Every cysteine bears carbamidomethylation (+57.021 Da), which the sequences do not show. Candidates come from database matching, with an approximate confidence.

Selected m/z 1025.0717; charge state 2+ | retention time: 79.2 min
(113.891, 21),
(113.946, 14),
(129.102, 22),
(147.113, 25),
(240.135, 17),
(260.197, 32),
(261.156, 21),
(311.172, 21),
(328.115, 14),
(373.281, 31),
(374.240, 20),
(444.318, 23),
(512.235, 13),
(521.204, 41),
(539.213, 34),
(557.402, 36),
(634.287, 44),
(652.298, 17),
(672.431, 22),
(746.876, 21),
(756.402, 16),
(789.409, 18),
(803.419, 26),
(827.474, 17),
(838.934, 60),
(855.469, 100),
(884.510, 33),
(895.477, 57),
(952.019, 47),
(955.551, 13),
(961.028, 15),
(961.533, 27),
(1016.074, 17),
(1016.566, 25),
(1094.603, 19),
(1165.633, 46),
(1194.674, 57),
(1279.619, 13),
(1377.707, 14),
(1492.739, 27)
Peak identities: y1 +K (147.113) | y2 +L (260.197) | y3 +L (373.281) | y4 +A (444.318) | y5 +L (557.402) | y6 +D (672.431) | y8 +PD (884.510) | y9 +A (955.551) | y12 +PAA (1194.674) | y19^2 (961.028) | b7 (756.402) | b8 +V (855.469) | b11 +PAA (1094.603) | b12 +A (1165.633) | b14 +PD (1377.707) | b15 +D (1492.739) | b15^2 (746.876) | b16^2 +L (803.419) | b17^2 +A (838.934) | b18^2 +L (895.477) | b19^2 +L (952.019) | y1-H2O (129.102) | a8 (827.474) | parent-H2O^2 (1016.074) | parent-NH3^2 (1016.566) | internal-PAA (240.135) | internal-PAAA (311.172) | internal-PDD (328.115) | internal-PDDLA (512.235) | y19^2 isotope (961.533)
Top candidate: KREEAAAVPAAAPDDLALLK
Reliability: 99%
Formula: C90H153N25O29
Precursor mass error: +1.1 ppm
Backbone bonds with an ion: 11 of 19
Protein's organism: Homo sapiens

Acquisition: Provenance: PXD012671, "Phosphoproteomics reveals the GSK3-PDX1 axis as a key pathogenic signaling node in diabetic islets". Organisms in this study: Homo sapiens and Mus musculus. Conditions of this sample: material: pancreatic islets. Protein digestion was performed with trypsin. These are HCD spectra acquired on Q Exactive.